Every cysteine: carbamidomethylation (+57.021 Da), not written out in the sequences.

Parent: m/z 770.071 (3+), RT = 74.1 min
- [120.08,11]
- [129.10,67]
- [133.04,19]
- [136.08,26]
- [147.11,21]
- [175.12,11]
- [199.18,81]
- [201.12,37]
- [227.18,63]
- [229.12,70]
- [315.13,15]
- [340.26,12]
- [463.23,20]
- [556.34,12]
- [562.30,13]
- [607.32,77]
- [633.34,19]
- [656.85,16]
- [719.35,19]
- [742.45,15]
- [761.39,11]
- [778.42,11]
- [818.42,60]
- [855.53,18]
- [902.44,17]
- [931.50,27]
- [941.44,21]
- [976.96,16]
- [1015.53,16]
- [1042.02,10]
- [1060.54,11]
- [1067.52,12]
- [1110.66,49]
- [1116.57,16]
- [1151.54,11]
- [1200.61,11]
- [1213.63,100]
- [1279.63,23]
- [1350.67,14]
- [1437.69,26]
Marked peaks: {"129.10": "y(1)-H2O+", "136.08": "imm Y", "147.11": "y(1)+", "199.18": "a(2)+", "227.18": "b(2)+", "340.26": "b(3)+", "463.23": "y(4)+", "562.30": "y(5)+", "633.34": "y(6)+", "761.39": "y(7)+", "818.42": "y(8)+", "931.50": "y(9)+", "1060.54": "y(10)+"}
Ranking: {"LLLYKGPGYNEELGQAVNAMK": "very high"}
Mods: none
Formula: C104H166N26O31S
Intensity explained: 39%
Cleavages seen: 10 of 20
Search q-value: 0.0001
From protein: Ribosomal RNA small subunit methyltransferase G (rsmG, H9UF05)
Measured neutral mass: 2307.191 Da
Order taken from the database: Y4-E11, N18-M20

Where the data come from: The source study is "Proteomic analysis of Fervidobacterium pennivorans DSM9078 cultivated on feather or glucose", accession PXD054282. Taxon: Fervidobacterium pennivorans DSM 9078. The sample: strain: DSM 9078; genome: CP003260. Digestion: trypsin. Run on Orbitrap Exploris 480.